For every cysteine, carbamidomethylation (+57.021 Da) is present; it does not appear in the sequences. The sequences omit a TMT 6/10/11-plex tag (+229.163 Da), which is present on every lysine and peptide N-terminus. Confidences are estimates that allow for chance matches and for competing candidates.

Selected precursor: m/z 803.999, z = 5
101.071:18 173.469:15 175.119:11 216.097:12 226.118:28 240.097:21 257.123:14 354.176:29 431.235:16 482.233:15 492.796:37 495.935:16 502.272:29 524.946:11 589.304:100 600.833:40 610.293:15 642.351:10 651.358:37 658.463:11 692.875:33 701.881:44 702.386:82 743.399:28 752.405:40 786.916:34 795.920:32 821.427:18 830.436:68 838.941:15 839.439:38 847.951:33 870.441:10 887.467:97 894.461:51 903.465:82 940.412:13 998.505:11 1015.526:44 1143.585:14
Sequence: AKPNDSETTTSSQPQQQQSQDQQQGQLSAQQR
Assignment confidence: secure, 99%
PTMs: only the fixed ones
Formula: C156[13C]8H269N51[15N]2O64
Intensity explained: 84%
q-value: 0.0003
Protein's organism: Chaetomium thermophilum
Neutral mass: 4014.959 Da
Labelled peaks: 589.304: y5, 887.467: y8, 702.386: y6, 903.465: b13^2, 894.461: b13-H2O^2, 701.881: b9^2, 1015.526: y9, 752.405: b10^2, 600.833: b7^2, 839.439: b12^2, 492.796: b5^2, 651.358: b8^2, 786.916: b11-H2O^2, 692.875: b9-H2O^2, 795.920: b11^2, 354.176: internal QPQ, 502.272: y4, 226.118: internal QP, 743.399: b10-H2O^2, 101.071: Q immonium, 431.235: y3, 482.233: internal QPQQ, 610.293: internal PQQQQ, 257.123: internal QQ, 1143.585: y10, 216.097: internal SQ, 175.119: y1, 998.505: y9-NH3, 658.463: b2, 642.351: b8-H2O^2, 870.441: y8-NH3

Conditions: This sample is of Thermochaetoides thermophila origin. Sample details: strain: CGMCC 3.17990; material: mycelium; medium: CCM medium; time: 3 days growth; temperature: 30, 50 and 55 °C mixed in one TMT set; fraction: 8. Protein digestion was performed with trypsin. The measurements used Q Exactive Plus as the mass spectrometer and HCD for fragmentation.